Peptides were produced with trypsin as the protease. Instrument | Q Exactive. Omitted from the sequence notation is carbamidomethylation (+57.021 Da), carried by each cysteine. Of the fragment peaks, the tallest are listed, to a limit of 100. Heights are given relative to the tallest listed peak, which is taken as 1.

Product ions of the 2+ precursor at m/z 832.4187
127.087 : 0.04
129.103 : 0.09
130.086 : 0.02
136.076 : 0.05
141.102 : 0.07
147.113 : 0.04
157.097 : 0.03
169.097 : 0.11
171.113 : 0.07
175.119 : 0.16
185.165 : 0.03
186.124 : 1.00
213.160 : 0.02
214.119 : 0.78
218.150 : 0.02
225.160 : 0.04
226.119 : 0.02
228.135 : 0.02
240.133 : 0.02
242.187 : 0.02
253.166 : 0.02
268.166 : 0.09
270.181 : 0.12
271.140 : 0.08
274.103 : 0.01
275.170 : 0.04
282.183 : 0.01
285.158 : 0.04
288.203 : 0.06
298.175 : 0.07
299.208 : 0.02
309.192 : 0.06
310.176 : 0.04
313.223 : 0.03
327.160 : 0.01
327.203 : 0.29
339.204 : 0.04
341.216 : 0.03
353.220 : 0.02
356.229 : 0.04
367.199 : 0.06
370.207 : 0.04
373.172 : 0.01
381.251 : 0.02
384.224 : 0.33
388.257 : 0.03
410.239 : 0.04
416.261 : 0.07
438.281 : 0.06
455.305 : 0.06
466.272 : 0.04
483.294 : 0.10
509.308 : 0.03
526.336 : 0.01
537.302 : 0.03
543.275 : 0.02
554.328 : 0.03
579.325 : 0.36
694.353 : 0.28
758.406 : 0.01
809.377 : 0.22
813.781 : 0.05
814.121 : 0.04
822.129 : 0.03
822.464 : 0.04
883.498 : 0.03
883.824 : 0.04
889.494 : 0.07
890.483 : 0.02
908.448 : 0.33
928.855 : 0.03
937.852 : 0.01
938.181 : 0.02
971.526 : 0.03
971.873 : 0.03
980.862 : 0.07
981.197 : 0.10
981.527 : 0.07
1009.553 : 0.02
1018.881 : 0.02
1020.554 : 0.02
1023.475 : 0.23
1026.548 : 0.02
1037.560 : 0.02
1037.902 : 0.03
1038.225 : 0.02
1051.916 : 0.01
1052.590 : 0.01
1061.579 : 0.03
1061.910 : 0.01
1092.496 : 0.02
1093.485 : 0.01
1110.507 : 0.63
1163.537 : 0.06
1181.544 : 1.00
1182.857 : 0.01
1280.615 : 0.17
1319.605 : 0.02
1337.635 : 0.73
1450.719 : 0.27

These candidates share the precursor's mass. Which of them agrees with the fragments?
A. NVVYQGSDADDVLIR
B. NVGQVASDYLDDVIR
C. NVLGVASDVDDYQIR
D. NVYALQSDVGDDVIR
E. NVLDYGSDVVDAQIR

C fits best. How many b and y ions match? 4 for A, 5 for B, 18 for C, 4 for D and 7 for E.

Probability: 0.99
Annotated peaks: a2 186.124 | y10 1181.544 | b2 214.119 | y12 1337.635 | y9 1110.507 | y4 579.325 | y7 908.448 | b4 384.224 | b3 327.203 | y5 694.353 | y13 1450.719 | y8 1023.475 | y6 809.377 | y11 1280.615 | y1 175.119 | int VLG 270.181 | b5 483.294 | int GV-CO 129.103 | int LG 171.113 | y3 416.261 | b4-NH3 367.199 | y2 288.203 | b3-H2O 309.192 | y10-H2O 1163.537 | imm(Y) 136.076 | a4 356.229 | b3-NH3 310.176 | int LGVA 341.216 | b6-NH3 537.302 | int GV 157.097 | int VL-CO 185.165 | b6 554.328 | int VL 213.160 | y9-H2O 1092.496 | int GVA 228.135 | a3 299.208 | y9-NH3 1093.485 | a6 526.336 | int VASD 373.172 | int ASD 274.103